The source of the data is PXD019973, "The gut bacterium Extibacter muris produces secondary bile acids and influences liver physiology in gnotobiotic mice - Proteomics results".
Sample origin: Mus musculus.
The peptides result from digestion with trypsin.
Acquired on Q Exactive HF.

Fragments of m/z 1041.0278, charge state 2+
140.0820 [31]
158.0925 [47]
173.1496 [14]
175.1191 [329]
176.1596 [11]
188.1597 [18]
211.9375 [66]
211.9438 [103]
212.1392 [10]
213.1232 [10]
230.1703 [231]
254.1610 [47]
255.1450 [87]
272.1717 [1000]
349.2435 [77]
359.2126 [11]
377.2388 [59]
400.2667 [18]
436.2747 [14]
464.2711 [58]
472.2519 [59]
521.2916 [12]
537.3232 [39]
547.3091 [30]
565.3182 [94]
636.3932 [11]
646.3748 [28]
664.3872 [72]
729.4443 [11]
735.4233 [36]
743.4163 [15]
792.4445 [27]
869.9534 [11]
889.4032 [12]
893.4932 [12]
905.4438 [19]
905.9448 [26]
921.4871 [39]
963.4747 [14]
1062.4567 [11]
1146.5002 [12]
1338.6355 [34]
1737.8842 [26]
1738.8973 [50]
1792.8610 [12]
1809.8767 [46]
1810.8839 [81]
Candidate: [TMT6plex]-FSTVAGESGSADTVRDPR, probability 0.99
PTMs: a TMT 6/10/11-plex tag on the N-terminus
Calculated monoisotopic mass: 2080.0388 Da
Precursor error: +1.1 ppm
Matched intensity: 85%
Order taken from the database: S8-D12, T13-D16
Peak labels: 175.1191 y1, 272.1717 y2, 743.4163 y6, 377.2388 b1, 464.2711 b2, 565.3182 b3, 664.3872 b4, 735.4233 b5, 792.4445 b6, 921.4871 b7, 1338.6355 b12, 1809.8767 b16, 905.4438 b16²⁺, 158.0925 y1-NH3, 254.1610 y2-H2O, 255.1450 y2-NH3, 547.3091 b3-H2O, 646.3748 b4-H2O, 1792.8610 b16-NH3, 349.2435 a1, 436.2747 a2, 537.3232 a3, 636.3932 a4, 893.4932 a7, 472.2519 internal-DTVR, 230.1703 cleaved tag, 905.9448 b16²⁺ isotope, 1810.8839 b16 isotope